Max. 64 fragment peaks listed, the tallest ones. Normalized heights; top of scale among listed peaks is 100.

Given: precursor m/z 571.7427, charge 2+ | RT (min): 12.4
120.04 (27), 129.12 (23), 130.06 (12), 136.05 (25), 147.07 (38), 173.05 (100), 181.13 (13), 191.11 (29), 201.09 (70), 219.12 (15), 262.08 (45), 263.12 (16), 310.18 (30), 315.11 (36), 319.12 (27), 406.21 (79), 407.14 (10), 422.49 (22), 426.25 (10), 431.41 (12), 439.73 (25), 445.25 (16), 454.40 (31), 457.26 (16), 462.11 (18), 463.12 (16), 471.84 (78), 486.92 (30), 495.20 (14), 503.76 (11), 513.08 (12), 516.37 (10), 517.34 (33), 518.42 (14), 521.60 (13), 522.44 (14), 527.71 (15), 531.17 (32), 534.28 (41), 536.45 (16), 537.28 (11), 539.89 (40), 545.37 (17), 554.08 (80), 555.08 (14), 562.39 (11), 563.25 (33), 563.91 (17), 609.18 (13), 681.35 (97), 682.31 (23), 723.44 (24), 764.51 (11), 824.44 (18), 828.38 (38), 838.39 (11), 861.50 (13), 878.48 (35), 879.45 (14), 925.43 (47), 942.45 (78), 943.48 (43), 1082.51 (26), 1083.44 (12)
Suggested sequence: AENM(ox)FQSGDK
Confidence: very strong
Also possible: none
Modified residues: oxidation on M4
Molecular formula: C46H71N13O19S
Theoretical neutral mass: 1141.4710 Da
Cleavages seen: 9 of 9
Peak identities: 120.04 F immonium, 129.12 y1-H2O, 147.07 y1, 173.05 a2, 201.09 b2, 262.08 y2, 315.11 b3, 319.12 y3, 406.21 y4, 407.14 y4 isotope, 462.11 b4, 471.84 y8++, 534.28 y5, 536.45 y9++, 609.18 b5, 681.35 y6, 682.31 y6 isotope, 824.44 b7, 828.38 y7, 942.45 y8, 943.48 y8 isotope

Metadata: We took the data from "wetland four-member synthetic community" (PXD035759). Sample details: organism: Ruminiclostridium cellulolyticum + Desulfovibrio vulgaris + Methanospirillum hungatei + Methanosaeta concilii; strain: H10 + Hildenborough + JF-1 + GP6; material: cells (quad-culture cell pellet); medium: modified VM medium with 10 g/L cellulose. The sample was digested using trypsin. Acquisition details: instrument LTQ Orbitrap Elite, fragmentation HCD. Fragment tolerance: 0.5 m/z.